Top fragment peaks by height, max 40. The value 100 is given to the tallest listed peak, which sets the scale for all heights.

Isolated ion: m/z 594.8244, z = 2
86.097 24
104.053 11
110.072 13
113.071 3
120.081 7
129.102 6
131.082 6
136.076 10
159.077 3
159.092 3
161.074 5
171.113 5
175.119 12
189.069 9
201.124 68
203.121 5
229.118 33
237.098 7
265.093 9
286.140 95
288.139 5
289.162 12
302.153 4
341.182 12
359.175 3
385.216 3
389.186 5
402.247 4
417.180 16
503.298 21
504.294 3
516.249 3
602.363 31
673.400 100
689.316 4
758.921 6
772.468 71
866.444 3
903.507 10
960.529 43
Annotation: 86.097 = L/I immonium; 104.053 = M immonium; 161.074 = internal-GM-CO; 171.113 = internal-LG; 175.119 = y1; 189.069 = internal-GM; 201.124 = a2; 229.118 = b2; 286.140 = b3; 288.139 = internal-GMV; 302.153 = internal-LGM; 359.175 = internal-GMVA; 385.216 = y3-NH3; 389.186 = a4; 402.247 = y3; 417.180 = b4; 503.298 = y4; 504.294 = y4 13C; 516.249 = b5; 602.363 = y5; 673.400 = y6; 772.468 = y7; 903.507 = y8; 960.529 = y9
Proposed sequence: DLGMVAVTNLR (99%)
PTMs: none
Theoretical neutral mass: 1187.6332 Da
Precursor mass error: +0.8 ppm
Backbone bonds with an ion: 8 of 10
From protein: Bifunctional purine biosynthesis protein PurH (purH, Q7N954)
Neutral mass: 1187.634 Da

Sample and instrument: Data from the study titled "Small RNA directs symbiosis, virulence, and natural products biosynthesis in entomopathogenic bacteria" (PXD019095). This sample is of Photorhabdus laumondii origin. Peptides were produced with trypsin as the protease. For these measurements the instrument was Q Exactive.